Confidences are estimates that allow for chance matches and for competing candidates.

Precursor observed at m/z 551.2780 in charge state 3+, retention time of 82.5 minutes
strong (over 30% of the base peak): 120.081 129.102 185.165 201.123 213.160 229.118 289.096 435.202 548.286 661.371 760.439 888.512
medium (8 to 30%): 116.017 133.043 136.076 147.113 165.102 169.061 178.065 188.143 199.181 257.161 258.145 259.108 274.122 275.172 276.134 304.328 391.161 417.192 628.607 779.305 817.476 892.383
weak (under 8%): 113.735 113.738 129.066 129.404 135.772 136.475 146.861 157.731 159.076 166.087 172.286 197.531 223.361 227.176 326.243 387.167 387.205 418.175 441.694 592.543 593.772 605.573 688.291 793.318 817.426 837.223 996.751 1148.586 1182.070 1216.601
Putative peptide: VEFQDC(cam)LVLLC(cam)QK [high, 99%]
Mods: carbamidomethylation on C6 and carbamidomethylation on C11; Calculated mass: 1650.8110 Da; Explained intensity: 74%; Backbone bonds with an ion: 9 of 12; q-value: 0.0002; Observed mass: 1650.812 Da
Marked peaks:
  120.081 imm. F
  129.102 y1-H2O
  133.043 imm. C(cam)
  147.113 y1
  185.165 int(LV-CO)
  199.181 int(LL-CO)
  201.123 a2
  213.160 int(LV)
  227.176 int(LL)
  229.118 b2
  257.161 y2-H2O
  258.145 y2-NH3
  274.122 int(C(cam)L)
  275.172 y2
  276.134 int(FQ)
  289.096 int(C(cam)Q)
  326.243 int(LVL)
  387.205 int(LLC(cam))
  391.161 int(FQD)
  417.192 y3-H2O
  418.175 y3-NH3
  435.202 y3
  548.286 y4
  661.371 y5
  760.439 y6
  779.305 b6
  892.383 b7
  1148.586 y9

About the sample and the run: Digestion enzyme: trypsin. Instrument used: Q Exactive.